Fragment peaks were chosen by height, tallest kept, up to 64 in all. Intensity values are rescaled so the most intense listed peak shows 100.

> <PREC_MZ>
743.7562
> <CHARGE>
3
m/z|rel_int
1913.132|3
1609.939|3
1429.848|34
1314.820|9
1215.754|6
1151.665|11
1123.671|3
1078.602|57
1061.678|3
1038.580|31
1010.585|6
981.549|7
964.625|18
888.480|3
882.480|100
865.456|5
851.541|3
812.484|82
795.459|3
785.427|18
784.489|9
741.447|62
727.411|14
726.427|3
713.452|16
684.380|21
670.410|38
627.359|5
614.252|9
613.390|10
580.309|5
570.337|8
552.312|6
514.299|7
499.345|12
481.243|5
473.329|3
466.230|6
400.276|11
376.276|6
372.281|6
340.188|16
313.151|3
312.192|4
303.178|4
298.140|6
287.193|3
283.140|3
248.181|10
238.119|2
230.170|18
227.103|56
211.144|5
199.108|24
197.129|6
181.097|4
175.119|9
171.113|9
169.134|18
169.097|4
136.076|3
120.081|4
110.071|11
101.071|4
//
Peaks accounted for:
175.119	y1 +R
303.178	y3 +GA
570.337	y6 +PAV
627.359	y7 +G
684.380	y8 +G
785.427	y9 +T
882.480	y10 +P
981.549	y11 +V
1078.602	y12 +P
287.193	b1 +[+229.1629]-G
400.276	b2 +I
499.345	b3 +V
613.390	b4 +N
670.410	b5 +G
741.447	b6 +A
812.484	b7 +A
1038.580	b9 +PE
1151.665	b10 +L
865.456	y10-17
795.459	b7-17
372.281	a2
713.452	a6
784.489	a7
1010.585	a9
1123.671	a10
169.097	internal-AP
169.134	internal-PV-28
171.113	internal-AV
181.097	internal-PT-18
197.129	internal-PV
199.108	internal-PT
211.144	internal-LP
227.103	internal-PE
283.140	internal-GGPA
298.140	internal-APE
313.151	internal-PTGG
340.188	internal-PEL
481.243	internal-PTGGPA
230.170	cleaved tag
Candidate: [+229.1629]-GIVNGAAPELPVPTGGPAVGAR (99%)
Calculated mass: 2228.2480 Da
Mass error: -0.6 ppm
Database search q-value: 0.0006
Protein: V-type proton ATPase subunit B, brain isoform (ATP6V1B2, P21281)
Precursor neutral mass: 2228.247 Da

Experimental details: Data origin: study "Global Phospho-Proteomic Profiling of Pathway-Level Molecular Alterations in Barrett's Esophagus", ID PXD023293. Source organism: Homo sapiens. The proteins had been digested by trypsin. Mass spectrometer used: Q Exactive HF-X. Processing: isotope clusters collapsed and converted to charge 1; other peaks left as measured.